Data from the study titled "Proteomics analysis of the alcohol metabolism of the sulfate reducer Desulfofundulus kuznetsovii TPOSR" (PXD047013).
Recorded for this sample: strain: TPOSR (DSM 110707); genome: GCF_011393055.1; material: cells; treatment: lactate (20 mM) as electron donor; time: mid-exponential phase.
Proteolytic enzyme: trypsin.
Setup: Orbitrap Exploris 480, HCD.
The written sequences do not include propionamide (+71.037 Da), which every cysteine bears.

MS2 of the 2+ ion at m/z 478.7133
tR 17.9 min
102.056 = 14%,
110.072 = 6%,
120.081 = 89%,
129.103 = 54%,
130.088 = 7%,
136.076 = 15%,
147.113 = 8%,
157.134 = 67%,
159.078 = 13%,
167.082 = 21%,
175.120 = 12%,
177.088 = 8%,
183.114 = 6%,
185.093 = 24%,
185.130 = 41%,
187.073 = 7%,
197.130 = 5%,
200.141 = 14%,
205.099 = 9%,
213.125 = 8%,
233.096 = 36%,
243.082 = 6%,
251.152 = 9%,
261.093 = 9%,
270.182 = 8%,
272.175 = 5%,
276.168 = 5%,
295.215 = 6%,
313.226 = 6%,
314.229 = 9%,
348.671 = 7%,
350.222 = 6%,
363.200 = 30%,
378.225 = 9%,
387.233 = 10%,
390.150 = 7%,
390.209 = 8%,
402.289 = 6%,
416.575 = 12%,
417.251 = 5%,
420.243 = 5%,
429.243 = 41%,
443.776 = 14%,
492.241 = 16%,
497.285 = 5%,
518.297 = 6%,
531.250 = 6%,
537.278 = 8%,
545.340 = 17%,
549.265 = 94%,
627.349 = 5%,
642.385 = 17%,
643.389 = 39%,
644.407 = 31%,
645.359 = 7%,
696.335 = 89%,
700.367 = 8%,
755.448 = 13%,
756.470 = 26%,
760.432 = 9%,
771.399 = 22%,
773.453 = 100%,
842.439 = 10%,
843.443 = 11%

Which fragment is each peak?
y5 at 549.27, imm. F at 120.08, y6 at 696.34, a2 at 233.10, y3 at 363.20, y4 at 492.24, a1 at 102.06, y1 at 175.12, b2 at 261.09, b3-H2O at 390.15, y6++ at 348.67, b2-H2O at 243.08, y5-H2O at 531.25, y2 at 276.17

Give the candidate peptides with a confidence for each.
1. EMFGESTR: almost certain

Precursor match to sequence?
The theoretical m/z is 478.7107, which gives an error of +5.3 ppm.

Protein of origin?
Phenylalanine--tRNA ligase alpha subunit (pheS, A0A1M6F6U9, Desulfofundulus thermosubterraneus), residues 236 to 243.